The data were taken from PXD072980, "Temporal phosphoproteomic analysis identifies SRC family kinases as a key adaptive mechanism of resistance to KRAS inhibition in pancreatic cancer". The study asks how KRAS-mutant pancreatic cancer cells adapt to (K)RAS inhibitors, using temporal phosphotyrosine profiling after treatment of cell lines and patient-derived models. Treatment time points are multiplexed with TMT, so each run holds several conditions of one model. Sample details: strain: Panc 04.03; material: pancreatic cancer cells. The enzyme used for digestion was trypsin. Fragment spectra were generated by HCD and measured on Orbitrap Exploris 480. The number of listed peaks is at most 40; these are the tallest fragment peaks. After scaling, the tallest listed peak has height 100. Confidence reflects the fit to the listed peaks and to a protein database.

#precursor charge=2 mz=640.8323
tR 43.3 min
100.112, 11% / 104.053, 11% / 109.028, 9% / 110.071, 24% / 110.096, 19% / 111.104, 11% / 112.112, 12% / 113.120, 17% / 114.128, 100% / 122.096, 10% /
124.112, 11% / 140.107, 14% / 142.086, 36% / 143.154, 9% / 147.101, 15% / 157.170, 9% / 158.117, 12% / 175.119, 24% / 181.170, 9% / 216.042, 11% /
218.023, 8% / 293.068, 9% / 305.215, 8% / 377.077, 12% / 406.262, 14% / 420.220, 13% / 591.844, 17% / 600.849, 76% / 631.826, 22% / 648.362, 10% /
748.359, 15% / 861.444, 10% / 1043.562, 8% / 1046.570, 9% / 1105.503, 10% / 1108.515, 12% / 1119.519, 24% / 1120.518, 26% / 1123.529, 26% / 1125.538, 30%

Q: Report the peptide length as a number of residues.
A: A total of 8 residues.

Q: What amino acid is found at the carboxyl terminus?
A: R, that is, arginine.

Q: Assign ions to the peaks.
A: 175.119 y1 | 420.220 y4 | 406.262 b1 | 748.359 b3 | 861.444 b4 | 591.844 parent-98^2 | 631.826 parent-18^2 | 216.042 Y(ph) immonium | 305.215 tag ion

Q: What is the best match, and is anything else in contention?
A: (+304.21)-TY(+79.97)VISASR
Match probability: 0.99